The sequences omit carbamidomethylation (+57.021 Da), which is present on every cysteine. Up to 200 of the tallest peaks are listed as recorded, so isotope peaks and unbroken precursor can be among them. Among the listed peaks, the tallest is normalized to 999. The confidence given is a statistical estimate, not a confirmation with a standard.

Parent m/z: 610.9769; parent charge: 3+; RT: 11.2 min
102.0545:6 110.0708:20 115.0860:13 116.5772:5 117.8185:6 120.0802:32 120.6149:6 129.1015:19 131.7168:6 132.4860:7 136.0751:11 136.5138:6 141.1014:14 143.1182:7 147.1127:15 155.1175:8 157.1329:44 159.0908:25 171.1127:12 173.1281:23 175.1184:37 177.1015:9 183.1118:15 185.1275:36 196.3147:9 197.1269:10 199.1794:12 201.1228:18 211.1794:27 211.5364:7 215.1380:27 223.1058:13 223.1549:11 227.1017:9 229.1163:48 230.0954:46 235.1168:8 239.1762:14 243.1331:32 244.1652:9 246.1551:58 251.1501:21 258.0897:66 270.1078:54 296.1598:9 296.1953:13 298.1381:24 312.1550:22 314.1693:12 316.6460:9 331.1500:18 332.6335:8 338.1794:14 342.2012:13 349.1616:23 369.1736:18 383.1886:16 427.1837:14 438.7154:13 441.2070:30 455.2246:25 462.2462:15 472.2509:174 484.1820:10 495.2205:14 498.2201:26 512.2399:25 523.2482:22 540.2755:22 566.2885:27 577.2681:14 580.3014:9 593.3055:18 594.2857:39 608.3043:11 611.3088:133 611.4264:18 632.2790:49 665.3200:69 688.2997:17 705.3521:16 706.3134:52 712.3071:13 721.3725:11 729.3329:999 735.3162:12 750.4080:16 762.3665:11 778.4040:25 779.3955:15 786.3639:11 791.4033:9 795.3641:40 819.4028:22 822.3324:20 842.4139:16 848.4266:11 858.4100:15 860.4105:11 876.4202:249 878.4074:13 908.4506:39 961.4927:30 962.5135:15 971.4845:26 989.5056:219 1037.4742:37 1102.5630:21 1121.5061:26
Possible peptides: {"NPHIDEIGLIPCPEAR": "99%"}
Precursor error: -0.3 ppm
Explained intensity: 64%
Bond coverage: 12 of 15
Measured neutral mass: 1829.909 Da
Order not fixed by the main ion series: N1-H3, P13-E14
Matched peaks: y1 175.1184, y2 246.1551, y4 472.2509, y5 632.2790, y5^2+ 316.6460, y6 729.3329, y7 842.4139, b3 349.1616, b4 462.2462, b5 577.2681, b6 706.3134, b7 819.4028, b8 876.4202, b8^2+ 438.7154, b9 989.5056, y4-NH3 455.2246, y6-NH3 712.3071, b3-H2O 331.1500, b6-H2O 688.2997, b8-H2O 858.4100, b9-H2O 971.4845, a7 791.4033, a8 848.4266, int. IG-CO 143.1182, int. IG 171.1127, int. ID-CO 201.1228, int. EI-CO 215.1380, int. HI-CO 223.1549, int. PE 227.1017, int. ID 229.1163, int. PC-CO 230.0954, int. PH 235.1168, int. EI 243.1331, int. HI 251.1501, int. PC 258.0897, int. PEA 298.1381, int. PCPE 484.1820, int. HIDE 495.2205, int. PHIDEI 705.3521, immonium E 102.0545, immonium H 110.0708

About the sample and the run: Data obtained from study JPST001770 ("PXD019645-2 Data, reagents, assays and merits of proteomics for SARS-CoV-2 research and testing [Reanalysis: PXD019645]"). Proteins were subjected to digestion with trypsin. Acquired on Orbitrap Fusion Lumos.